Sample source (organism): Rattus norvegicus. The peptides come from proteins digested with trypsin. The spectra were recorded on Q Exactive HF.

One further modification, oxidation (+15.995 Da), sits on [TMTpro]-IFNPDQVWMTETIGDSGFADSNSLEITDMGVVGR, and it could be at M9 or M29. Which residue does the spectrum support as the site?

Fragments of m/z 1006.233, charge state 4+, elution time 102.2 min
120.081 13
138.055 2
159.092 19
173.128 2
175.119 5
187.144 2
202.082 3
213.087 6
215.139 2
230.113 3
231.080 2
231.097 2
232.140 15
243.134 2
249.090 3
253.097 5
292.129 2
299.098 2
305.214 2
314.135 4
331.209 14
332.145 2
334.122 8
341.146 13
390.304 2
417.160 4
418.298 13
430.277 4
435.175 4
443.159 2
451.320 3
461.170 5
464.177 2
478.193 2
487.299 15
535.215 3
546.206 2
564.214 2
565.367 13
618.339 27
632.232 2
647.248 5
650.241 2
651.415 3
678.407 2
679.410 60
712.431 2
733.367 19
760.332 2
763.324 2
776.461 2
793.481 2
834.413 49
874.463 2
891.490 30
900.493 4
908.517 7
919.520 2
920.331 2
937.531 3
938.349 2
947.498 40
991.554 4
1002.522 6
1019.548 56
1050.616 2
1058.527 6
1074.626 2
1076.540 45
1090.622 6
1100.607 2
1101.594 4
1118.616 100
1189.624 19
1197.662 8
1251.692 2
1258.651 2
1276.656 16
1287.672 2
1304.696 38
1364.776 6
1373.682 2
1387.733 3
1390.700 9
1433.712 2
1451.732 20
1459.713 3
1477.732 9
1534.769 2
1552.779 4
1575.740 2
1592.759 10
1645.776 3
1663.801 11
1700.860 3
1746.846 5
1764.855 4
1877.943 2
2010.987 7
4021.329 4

site: M9 | peptide: [TMTpro]-IFNPDQVWM[Oxidation]TETIGDSGFADSNSLEITDMGVVGR. Agreement with y8 at 834.413, y9 at 947.498 and y10 at 1076.540 is found for M9 but not for M29.

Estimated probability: 99%
Annotation:
175.119	y1
232.140	y2
331.209	y3
430.277	y4
487.299	y5
618.339	y6
733.367	y7
834.413	y8
947.498	y9
1076.540	y10
1189.624	y11
1276.656	y12
1390.700	y13
1477.732	y14
1592.759	y15
1663.801	y16
418.298	b1
565.367	b2
679.410	b3
776.461	b4
891.490	b5
1019.548	b6
1118.616	b7
1304.696	b8
1451.732	b9
1552.779	b10
1058.527	y10-H2O
1258.651	y12-H2O
1373.682	y13-NH3
1459.713	y14-H2O
1575.740	y15-NH3
1645.776	y16-H2O
874.463	b5-NH3
1002.522	b6-NH3
1100.607	b7-H2O
1101.594	b7-NH3
1287.672	b8-NH3
1387.733	b9-CH4SO
1433.712	b9-H2O
1534.769	b10-H2O
1764.855	b12-H2O
1877.943	b13-H2O
390.304	a1
651.415	a3
991.554	a6
1090.622	a7
187.144	internal TI-CO
202.082	internal SN
213.087	internal PD
215.139	internal TI
231.080	internal M[Oxidation]T-H2O
231.097	internal TE
243.134	internal LE
249.090	internal M[Oxidation]T
292.129	internal SGF
314.135	internal TET-H2O
332.145	internal TET
334.122	internal WM[Oxidation]
341.146	internal PDQ
564.214	internal WM[Oxidation]TE
120.081	F immonium
159.092	W immonium
305.214	intact tag